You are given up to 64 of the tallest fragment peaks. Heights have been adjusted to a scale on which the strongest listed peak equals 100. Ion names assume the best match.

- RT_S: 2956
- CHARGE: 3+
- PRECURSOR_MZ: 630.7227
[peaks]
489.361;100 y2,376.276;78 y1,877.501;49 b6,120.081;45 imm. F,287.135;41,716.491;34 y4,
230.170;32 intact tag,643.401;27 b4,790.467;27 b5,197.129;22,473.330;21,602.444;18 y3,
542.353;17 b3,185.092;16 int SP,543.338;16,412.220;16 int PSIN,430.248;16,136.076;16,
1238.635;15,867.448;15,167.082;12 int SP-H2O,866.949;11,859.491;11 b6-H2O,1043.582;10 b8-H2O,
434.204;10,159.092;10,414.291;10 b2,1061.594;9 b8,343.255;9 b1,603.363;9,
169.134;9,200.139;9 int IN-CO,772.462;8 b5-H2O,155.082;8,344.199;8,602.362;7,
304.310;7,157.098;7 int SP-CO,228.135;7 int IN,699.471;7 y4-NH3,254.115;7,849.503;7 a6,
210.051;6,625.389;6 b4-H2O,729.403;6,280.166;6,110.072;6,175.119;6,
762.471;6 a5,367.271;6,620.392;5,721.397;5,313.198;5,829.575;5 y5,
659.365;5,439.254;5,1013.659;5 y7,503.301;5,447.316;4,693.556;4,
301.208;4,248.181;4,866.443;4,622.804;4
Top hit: [TMT6plex]-LAQTFSPSINILK[TMT6plex]
Probability: 99%
PTMs: a TMT 6/10/11-plex tag on the N-terminus and a TMT 6/10/11-plex tag on K13
Molecular formula: C82[13C]8H150N18[15N]2O23
Calculated mass: 1889.1392 Da
Precursor mass error: +3.7 ppm
Bond coverage: 11 of 12
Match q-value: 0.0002
Neutral mass: 1889.146 Da
Order not fixed by the main ion series: P7-S8

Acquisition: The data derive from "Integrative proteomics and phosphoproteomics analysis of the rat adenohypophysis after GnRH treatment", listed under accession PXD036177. The specimen is from Rattus norvegicus. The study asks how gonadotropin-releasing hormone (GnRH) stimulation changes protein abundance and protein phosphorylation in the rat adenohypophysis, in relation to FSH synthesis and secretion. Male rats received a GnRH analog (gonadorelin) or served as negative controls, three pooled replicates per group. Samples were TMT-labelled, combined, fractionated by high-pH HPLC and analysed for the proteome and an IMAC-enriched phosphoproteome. Sample conditions: material: adenohypophysis; multiplexed conditions: negative control and GnRH (gonadorelin) treated. The proteins underwent trypsin digestion. Acquisition: HCD on Q Exactive HF.